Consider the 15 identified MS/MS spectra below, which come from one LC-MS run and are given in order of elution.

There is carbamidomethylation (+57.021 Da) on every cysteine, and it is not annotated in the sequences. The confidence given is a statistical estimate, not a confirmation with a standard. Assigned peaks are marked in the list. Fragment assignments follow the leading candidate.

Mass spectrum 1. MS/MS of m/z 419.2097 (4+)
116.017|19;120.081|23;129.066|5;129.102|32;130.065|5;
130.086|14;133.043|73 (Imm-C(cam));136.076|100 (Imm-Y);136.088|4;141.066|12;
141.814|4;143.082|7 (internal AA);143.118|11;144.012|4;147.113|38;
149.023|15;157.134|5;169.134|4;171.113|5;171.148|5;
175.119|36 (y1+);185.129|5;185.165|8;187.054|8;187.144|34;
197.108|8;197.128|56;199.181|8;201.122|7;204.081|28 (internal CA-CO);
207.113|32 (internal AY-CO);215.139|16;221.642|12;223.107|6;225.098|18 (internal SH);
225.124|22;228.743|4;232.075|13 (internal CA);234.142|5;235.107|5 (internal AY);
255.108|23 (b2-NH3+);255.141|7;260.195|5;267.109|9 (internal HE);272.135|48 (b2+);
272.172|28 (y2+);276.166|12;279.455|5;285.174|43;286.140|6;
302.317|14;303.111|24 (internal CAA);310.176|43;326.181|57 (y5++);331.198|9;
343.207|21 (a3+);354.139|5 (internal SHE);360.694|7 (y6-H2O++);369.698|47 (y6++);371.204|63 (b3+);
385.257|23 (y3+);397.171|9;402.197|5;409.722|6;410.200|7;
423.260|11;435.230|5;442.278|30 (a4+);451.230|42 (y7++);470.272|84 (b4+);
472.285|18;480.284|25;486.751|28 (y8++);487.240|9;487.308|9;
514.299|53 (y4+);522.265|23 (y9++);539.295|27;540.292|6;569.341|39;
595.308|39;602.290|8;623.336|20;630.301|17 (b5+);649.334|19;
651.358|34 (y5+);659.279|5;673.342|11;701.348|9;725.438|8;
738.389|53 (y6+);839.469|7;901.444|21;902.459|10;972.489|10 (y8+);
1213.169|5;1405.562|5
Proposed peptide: DRVVCAAYSHELPR as its M+1 isotope [firm, 99%]

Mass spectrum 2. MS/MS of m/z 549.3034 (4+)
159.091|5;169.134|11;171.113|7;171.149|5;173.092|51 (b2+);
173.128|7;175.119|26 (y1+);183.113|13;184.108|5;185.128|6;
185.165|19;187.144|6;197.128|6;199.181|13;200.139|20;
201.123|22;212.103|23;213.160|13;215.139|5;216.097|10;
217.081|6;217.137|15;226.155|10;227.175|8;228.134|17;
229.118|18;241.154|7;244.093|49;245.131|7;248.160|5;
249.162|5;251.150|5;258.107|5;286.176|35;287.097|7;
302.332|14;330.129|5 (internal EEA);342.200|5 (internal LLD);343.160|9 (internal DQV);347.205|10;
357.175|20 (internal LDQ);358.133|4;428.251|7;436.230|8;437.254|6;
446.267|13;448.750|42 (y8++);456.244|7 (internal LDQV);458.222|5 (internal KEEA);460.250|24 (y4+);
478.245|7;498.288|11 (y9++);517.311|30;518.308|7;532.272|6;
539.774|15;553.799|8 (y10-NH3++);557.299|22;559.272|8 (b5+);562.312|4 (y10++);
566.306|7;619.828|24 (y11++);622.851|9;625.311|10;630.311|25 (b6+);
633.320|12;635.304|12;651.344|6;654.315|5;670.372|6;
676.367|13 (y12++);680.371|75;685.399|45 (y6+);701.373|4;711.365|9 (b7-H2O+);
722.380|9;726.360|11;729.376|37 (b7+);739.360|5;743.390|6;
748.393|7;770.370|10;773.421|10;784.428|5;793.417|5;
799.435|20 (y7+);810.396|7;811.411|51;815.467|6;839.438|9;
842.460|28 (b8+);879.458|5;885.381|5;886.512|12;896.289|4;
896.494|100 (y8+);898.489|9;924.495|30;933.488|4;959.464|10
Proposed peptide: ATKEEAVLLDQVPNPKPTSR as its M+1 isotope [firm, 99%]

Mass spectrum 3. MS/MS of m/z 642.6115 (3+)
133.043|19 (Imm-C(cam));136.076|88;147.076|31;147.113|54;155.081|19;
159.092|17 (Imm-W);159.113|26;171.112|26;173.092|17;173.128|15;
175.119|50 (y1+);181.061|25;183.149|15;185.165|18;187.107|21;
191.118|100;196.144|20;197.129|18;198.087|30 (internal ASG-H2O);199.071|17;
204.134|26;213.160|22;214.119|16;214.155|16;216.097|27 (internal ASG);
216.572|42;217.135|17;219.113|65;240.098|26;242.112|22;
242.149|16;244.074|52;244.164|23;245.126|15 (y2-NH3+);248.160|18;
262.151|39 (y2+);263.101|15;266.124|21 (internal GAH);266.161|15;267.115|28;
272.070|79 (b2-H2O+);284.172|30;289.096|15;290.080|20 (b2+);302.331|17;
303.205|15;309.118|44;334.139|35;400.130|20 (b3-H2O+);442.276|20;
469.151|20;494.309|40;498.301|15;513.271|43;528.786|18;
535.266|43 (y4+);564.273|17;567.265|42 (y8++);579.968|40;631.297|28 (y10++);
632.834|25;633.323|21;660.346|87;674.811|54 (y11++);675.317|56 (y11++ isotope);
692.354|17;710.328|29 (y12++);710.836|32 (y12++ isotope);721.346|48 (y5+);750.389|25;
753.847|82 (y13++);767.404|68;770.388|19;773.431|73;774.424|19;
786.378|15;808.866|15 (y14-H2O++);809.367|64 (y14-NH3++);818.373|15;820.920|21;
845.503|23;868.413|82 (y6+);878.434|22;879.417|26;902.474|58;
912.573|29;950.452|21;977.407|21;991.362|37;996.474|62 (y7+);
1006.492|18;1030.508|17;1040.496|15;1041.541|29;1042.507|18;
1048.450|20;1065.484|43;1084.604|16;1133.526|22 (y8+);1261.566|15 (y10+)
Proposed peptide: ECQSASGAHQFWCISR as its M+2 isotope [good, 95%] or ECQ[Deamidated]SASGAHQFWCISR as its M+1 isotope [speculative, 5%]

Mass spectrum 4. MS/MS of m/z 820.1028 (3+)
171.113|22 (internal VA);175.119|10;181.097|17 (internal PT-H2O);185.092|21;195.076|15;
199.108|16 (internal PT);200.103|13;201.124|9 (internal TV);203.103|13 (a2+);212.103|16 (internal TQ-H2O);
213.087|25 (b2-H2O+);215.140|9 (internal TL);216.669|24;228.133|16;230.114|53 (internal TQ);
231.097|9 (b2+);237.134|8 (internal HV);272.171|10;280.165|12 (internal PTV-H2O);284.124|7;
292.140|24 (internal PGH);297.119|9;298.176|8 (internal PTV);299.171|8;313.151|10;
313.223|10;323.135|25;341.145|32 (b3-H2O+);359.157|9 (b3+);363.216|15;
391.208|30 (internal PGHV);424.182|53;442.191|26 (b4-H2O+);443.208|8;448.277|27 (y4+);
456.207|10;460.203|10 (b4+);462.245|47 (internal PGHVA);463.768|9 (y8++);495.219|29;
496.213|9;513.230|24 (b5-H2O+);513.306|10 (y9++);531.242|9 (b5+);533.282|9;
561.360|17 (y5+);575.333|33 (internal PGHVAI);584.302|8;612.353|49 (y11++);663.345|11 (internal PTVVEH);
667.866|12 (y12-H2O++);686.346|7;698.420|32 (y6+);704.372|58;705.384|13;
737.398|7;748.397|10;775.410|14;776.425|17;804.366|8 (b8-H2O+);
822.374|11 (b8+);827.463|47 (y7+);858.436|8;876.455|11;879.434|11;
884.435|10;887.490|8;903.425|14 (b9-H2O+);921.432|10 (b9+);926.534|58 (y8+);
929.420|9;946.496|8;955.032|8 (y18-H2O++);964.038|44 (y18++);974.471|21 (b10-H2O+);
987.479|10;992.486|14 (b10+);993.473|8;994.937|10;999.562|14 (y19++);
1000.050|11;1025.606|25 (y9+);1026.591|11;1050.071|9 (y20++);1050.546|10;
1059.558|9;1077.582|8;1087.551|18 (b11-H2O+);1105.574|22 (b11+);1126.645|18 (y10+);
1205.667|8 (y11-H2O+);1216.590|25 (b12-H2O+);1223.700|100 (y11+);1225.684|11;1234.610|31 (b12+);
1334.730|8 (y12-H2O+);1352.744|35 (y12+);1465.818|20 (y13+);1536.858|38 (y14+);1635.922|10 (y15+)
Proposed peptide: ETQTAPGHVAIEPTVVEHISTLK as its M+1 isotope [firm, 99%]

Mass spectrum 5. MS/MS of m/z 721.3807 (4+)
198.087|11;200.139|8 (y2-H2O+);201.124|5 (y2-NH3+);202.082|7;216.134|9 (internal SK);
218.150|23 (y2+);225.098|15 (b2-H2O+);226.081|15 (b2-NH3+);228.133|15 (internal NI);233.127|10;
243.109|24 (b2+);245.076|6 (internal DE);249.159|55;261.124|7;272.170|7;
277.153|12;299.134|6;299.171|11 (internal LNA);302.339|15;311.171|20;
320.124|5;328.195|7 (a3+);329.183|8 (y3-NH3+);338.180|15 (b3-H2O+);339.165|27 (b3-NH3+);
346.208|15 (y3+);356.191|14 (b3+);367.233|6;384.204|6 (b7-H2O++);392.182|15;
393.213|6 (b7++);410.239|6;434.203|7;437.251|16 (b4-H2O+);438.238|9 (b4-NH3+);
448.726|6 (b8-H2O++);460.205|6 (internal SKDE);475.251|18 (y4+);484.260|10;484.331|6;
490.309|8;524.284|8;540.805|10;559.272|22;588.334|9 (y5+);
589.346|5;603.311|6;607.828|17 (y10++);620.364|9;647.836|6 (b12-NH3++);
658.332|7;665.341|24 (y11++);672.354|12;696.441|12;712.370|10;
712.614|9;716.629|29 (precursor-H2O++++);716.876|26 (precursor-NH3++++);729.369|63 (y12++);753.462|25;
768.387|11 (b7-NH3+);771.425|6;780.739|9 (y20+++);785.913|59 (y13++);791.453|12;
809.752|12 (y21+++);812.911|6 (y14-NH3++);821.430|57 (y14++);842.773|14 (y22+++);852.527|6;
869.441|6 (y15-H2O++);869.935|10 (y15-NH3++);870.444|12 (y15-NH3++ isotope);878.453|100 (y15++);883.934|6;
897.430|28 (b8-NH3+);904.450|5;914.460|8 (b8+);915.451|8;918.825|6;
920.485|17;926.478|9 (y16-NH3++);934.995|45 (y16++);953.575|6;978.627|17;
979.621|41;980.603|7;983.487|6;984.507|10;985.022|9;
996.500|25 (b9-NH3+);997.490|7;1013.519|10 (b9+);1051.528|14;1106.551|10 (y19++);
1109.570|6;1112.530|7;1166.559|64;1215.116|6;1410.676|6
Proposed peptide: QNIVSKDEVLNALQDQNREVIEQAK as its M+1 isotope [firm, 99%]

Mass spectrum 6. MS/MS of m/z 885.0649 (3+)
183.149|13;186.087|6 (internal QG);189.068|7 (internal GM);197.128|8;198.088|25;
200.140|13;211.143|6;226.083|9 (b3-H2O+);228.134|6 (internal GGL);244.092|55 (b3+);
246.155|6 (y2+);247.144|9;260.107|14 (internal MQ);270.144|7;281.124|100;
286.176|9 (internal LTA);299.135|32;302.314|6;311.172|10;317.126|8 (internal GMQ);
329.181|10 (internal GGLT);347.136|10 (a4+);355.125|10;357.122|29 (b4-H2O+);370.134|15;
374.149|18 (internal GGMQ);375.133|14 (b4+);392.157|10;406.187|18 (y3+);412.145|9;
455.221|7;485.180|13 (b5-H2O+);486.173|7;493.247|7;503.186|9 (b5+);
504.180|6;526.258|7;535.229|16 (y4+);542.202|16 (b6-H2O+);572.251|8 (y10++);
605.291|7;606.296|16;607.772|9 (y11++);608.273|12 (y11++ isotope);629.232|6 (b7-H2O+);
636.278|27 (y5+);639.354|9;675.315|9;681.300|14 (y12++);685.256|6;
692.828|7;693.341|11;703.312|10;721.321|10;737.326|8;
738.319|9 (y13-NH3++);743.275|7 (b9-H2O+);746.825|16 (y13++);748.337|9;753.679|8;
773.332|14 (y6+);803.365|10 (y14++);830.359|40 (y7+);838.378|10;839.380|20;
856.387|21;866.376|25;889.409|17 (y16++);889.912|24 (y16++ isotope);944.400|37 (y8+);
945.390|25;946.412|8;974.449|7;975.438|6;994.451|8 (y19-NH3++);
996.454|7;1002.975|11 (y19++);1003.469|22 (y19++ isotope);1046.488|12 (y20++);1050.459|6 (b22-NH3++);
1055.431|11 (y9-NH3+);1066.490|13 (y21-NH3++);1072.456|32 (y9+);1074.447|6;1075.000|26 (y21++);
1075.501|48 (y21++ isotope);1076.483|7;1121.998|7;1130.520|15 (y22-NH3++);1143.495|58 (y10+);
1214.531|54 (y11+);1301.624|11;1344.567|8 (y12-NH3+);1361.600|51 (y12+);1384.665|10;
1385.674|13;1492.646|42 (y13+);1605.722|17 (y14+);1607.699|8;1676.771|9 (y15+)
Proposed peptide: EGGMQGSGGLTALMFAAQNGHTECAR as its M+2 isotope [firm, 99%]

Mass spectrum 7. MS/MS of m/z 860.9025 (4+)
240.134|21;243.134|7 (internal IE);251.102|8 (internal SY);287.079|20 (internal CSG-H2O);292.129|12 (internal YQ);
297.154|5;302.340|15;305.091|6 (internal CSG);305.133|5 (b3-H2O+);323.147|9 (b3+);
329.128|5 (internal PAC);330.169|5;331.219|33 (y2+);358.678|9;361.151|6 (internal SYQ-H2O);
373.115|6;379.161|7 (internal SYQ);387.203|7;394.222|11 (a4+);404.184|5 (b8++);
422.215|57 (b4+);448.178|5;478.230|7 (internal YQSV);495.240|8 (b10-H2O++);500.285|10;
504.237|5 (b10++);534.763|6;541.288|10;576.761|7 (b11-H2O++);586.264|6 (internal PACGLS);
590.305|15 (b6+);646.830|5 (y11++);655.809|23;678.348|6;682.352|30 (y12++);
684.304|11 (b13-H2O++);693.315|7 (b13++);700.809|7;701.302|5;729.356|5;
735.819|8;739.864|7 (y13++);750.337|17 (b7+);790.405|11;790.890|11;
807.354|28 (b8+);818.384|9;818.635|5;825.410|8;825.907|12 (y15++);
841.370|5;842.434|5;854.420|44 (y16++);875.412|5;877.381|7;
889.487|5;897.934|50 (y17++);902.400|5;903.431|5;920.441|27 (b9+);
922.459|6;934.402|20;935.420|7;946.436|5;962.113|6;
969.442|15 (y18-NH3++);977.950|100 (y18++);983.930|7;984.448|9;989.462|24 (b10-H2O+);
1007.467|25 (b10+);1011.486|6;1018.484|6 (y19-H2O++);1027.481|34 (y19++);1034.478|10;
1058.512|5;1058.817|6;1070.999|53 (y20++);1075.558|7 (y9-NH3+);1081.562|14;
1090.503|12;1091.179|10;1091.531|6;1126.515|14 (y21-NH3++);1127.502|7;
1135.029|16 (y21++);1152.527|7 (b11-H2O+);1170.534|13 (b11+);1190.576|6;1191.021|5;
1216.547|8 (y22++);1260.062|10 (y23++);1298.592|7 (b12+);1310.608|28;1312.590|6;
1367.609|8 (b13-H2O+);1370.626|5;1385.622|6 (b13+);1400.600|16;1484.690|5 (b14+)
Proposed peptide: HANVPACGLSYQSVCSGATDAAEAVAIEYDRR as its M+2 isotope [firm, 99%]

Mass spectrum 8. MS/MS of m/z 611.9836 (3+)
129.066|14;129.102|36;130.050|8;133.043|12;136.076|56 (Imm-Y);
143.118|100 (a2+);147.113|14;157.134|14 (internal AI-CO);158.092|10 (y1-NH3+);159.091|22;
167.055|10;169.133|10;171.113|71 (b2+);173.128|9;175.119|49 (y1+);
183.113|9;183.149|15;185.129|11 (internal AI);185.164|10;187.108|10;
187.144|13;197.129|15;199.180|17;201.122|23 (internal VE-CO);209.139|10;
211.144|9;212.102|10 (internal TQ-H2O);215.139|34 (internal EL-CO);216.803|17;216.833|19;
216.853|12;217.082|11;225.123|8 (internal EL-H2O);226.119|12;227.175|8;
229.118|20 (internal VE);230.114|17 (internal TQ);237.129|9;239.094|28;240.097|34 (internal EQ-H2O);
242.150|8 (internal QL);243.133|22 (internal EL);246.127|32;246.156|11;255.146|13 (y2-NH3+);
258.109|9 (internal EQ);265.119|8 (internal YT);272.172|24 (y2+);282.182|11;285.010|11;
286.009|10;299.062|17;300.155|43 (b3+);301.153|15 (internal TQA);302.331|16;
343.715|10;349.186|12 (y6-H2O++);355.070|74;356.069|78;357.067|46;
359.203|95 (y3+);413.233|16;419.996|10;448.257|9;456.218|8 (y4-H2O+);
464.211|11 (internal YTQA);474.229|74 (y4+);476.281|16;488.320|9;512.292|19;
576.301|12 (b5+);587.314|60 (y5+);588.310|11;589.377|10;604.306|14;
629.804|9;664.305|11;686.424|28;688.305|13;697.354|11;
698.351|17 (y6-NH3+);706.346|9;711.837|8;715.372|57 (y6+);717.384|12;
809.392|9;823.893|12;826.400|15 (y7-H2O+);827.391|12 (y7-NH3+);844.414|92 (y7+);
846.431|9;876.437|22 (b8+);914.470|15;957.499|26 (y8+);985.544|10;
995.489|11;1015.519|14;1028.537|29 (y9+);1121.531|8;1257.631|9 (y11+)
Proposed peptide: AVELYTQAIEQLDSPR as its M+1 isotope [firm, 99%]

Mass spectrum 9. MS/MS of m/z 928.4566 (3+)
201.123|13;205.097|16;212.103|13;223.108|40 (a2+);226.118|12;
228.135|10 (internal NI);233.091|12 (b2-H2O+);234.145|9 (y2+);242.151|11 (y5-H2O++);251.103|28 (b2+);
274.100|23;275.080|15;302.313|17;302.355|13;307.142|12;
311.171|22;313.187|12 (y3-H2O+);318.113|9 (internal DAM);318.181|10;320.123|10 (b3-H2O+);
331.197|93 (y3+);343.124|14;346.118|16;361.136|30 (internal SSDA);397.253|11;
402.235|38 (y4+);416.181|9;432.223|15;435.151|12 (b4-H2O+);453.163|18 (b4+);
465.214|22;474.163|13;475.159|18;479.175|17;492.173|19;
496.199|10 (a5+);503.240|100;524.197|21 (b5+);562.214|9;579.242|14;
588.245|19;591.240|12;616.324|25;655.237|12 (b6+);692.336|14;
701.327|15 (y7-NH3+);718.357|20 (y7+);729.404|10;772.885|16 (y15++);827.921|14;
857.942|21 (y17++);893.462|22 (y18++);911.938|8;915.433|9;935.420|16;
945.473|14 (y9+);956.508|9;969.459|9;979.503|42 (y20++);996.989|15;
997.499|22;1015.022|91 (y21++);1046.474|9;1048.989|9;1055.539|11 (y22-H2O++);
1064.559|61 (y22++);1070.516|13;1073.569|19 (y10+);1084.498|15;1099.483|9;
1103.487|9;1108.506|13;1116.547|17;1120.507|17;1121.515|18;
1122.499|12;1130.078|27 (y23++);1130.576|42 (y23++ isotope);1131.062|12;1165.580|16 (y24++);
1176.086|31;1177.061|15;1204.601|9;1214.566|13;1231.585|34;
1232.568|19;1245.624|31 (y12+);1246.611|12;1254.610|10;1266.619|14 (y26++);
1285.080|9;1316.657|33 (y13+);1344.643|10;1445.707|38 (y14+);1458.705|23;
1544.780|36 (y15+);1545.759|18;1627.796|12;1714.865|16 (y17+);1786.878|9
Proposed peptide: YSSDAMVATAAGIVEAGDKNIGCVAPSK as its M+1 isotope [firm, 99%]

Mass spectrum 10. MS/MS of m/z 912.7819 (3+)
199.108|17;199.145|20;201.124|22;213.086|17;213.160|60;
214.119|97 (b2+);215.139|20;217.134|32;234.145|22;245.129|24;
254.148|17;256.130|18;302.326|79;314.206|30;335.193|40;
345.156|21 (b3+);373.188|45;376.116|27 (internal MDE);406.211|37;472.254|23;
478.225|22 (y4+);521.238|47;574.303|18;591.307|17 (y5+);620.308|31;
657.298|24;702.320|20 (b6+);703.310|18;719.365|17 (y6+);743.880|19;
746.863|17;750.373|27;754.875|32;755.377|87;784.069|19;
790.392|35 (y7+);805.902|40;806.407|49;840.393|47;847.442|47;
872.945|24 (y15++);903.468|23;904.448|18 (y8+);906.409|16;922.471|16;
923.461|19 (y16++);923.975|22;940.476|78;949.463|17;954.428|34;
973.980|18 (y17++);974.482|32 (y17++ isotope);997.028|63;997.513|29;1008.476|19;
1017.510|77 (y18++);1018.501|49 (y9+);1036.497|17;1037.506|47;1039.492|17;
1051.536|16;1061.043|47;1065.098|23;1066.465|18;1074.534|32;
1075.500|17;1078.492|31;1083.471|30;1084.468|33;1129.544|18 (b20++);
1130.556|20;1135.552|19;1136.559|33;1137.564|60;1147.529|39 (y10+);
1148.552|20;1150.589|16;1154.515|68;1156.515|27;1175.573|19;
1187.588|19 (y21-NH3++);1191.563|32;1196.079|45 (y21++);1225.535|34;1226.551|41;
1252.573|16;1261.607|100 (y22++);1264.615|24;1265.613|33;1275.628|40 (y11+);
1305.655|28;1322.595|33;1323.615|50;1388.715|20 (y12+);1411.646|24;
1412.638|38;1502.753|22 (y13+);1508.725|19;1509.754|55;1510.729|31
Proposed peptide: NVMDELSTTLENLKENNAQLTSDR as its M+1 isotope [firm, 99%]

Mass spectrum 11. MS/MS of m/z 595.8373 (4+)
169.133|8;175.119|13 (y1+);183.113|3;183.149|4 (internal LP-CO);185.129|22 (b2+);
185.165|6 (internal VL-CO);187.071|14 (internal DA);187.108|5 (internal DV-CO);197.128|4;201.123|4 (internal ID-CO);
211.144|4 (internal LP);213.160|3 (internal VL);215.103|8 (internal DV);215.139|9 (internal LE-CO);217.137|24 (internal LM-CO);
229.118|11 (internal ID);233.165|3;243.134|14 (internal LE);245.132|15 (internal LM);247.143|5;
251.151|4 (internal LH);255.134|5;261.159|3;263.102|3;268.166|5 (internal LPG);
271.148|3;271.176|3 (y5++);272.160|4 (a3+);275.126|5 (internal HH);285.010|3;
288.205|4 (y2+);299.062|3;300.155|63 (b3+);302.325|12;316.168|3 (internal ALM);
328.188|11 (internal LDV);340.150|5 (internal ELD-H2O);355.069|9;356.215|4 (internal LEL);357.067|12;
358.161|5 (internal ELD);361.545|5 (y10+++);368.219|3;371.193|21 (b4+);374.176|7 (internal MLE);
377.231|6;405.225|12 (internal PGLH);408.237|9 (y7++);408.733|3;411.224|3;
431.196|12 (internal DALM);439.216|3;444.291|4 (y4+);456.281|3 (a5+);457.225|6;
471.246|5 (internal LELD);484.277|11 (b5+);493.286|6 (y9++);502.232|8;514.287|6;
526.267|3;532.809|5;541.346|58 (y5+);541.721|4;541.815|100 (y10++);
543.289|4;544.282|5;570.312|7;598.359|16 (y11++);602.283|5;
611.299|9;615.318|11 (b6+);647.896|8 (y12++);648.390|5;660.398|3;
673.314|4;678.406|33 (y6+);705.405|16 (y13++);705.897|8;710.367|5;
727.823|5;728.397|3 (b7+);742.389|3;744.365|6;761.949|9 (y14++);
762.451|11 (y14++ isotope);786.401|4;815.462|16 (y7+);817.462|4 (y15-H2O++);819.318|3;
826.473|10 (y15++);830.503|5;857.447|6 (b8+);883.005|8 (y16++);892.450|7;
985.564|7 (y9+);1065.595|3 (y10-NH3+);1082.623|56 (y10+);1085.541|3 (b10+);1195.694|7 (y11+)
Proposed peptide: AIDALMLELDVLPGLHHPGVLR as its M+1 isotope [firm, 99%]

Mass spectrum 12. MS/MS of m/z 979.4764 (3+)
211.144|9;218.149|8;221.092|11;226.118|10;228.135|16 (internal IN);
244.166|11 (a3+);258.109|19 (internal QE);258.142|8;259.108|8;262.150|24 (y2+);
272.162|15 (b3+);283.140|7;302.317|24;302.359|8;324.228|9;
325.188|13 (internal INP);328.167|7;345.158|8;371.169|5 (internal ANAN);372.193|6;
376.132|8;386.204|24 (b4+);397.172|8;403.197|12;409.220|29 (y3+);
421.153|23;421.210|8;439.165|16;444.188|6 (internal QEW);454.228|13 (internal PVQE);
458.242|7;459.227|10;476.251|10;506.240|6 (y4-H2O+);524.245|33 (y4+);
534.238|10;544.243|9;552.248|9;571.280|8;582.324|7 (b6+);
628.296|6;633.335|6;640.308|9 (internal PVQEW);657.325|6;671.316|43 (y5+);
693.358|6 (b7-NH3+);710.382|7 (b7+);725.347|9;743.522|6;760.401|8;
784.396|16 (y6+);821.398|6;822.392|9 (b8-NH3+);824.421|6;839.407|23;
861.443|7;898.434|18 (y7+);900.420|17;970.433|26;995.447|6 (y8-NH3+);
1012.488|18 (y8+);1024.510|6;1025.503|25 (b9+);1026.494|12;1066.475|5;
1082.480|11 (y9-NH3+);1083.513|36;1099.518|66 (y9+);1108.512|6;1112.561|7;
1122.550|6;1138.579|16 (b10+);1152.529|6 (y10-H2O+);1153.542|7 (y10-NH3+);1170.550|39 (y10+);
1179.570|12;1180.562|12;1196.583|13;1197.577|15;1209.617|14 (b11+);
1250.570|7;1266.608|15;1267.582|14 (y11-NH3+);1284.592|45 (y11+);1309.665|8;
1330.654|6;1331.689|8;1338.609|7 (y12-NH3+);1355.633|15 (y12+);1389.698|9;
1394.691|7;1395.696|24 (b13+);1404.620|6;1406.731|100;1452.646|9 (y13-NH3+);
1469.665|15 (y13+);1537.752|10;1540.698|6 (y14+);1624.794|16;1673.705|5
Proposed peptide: TGINPVQEWIAGEANANASNNLFDFSR as its M+1 isotope [firm, 99%]

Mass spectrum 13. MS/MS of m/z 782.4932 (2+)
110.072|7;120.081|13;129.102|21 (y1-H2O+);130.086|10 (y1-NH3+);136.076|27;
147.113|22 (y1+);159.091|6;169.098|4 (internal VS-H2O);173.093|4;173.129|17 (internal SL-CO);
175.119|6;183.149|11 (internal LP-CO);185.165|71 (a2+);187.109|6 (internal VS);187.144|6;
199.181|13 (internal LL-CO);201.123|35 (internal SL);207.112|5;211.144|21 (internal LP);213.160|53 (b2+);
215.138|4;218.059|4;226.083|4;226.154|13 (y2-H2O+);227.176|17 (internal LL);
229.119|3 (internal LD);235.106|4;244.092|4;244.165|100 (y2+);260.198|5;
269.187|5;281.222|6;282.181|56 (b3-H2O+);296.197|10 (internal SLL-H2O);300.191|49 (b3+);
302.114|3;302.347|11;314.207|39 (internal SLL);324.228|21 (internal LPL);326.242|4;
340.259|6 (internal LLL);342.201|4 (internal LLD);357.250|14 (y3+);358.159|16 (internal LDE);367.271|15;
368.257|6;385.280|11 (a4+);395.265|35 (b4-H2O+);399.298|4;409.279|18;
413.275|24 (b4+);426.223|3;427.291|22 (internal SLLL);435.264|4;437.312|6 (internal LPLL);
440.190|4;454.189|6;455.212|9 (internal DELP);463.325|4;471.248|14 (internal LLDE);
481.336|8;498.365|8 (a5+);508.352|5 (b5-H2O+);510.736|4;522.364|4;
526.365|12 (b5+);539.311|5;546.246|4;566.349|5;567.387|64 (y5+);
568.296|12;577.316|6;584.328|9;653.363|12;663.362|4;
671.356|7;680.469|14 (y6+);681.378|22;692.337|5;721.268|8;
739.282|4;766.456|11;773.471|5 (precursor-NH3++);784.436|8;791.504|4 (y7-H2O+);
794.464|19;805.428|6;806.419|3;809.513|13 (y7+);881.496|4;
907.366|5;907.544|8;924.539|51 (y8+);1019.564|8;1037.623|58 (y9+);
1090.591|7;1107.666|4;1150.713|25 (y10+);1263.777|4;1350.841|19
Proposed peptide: LVSLLLDELPLLPK as its M+1 isotope [firm, 99%]

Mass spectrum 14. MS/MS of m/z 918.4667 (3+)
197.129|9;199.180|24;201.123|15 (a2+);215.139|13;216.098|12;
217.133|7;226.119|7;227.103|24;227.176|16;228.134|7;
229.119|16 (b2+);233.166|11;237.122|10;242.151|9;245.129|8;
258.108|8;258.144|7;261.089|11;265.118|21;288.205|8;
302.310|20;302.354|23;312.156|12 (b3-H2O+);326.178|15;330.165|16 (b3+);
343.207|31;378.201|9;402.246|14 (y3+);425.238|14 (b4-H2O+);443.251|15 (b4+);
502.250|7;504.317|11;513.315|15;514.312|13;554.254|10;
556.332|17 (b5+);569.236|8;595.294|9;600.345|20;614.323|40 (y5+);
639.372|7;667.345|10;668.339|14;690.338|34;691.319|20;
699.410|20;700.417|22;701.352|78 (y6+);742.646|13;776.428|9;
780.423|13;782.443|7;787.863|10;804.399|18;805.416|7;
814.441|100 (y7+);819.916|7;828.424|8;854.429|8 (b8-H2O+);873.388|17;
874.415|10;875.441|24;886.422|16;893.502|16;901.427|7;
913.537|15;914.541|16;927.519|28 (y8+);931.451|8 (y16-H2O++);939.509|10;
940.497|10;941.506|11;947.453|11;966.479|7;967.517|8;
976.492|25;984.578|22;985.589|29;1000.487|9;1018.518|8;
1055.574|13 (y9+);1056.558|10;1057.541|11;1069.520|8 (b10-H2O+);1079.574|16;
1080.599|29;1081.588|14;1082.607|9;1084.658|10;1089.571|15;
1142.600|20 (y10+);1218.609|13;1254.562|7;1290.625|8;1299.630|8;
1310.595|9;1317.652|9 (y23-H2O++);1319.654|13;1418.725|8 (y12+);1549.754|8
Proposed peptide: VETLIGCVQSVM[Oxidation]EFSQIISPDVQR as its M+2 isotope [firm, 98%]

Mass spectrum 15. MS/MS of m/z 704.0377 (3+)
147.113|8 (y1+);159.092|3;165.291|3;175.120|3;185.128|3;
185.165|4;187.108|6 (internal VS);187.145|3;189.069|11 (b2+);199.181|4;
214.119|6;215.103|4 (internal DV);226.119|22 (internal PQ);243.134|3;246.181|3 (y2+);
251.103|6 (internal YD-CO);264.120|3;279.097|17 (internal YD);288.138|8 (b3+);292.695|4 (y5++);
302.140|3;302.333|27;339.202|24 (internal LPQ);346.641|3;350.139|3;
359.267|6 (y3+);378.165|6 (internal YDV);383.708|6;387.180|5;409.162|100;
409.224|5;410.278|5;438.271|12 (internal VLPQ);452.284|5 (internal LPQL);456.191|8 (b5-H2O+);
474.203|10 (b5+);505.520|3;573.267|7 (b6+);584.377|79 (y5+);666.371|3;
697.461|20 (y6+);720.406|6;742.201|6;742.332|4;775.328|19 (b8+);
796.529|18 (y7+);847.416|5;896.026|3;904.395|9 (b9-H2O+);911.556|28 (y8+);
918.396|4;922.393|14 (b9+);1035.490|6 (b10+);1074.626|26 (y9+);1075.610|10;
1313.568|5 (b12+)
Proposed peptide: MGVADVSDFLYDVLPQLVK as its M+1 isotope [firm, 99%]

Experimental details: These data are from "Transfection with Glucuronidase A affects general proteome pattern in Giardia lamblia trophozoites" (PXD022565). The specimen is from Giardia duodenalis assemblage B. Conditions of this sample: strain: WBC6; material: trophozoites; genotype: wild type (untransfected); medium: modified TYI-S-33. Protease: trypsin. Instrument: Q Exactive HF; fragmentation: HCD.